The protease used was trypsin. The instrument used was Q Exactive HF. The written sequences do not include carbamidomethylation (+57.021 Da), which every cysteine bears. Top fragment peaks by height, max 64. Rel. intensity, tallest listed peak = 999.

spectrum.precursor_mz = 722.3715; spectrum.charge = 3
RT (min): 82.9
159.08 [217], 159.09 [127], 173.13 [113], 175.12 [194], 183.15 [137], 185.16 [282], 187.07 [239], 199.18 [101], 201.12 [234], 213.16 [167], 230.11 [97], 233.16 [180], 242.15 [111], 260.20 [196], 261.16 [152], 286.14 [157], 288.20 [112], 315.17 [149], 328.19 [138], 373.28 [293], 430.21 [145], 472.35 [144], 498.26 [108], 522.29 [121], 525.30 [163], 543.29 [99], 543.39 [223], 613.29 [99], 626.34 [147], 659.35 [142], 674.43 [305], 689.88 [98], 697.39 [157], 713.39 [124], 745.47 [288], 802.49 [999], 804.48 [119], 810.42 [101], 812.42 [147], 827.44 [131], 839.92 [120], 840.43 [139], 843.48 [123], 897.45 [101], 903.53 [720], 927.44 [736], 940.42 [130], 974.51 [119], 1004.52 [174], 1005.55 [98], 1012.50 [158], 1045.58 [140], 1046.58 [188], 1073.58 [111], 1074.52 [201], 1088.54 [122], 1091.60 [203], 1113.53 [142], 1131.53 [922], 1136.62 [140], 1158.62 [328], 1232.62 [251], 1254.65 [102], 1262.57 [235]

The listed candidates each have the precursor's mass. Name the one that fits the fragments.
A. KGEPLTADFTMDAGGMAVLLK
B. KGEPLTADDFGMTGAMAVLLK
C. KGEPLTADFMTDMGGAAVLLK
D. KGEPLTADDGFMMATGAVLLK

B (KGEPLTADDFGMTGAMAVLLK). Count the b and y ions that match: 10 for A, 17 for B, 9 for C and 13 for D.

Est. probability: 99%
Annotation: 159.08: int. TG | 185.16: int. VL-CO | 213.16: int. VL | 230.11: int. TGA | 260.20: y(2) | 315.17: b(3) | 373.28: y(3) | 472.35: y(4) | 498.26: int. PLTAD | 525.30: b(5) | 543.39: y(5) | 626.34: b(6) | 674.43: y(6) | 697.39: b(7) | 745.47: y(7) | 802.49: y(8) | 812.42: b(8) | 903.53: y(9) | 927.44: b(9) | 1073.58: y(11)-H2O | 1091.60: y(11) | 1113.53: b(11)-H2O | 1131.53: b(11) | 1262.57: b(12)
Further peaks fit a co-eluting peptide: DAVSDLAIHFLDK [z=2] - 187.07: b(2) | 286.14: b(3) | 522.29: y(4) | 659.35: y(5) | 843.48: y(7) | 1158.62: y(10)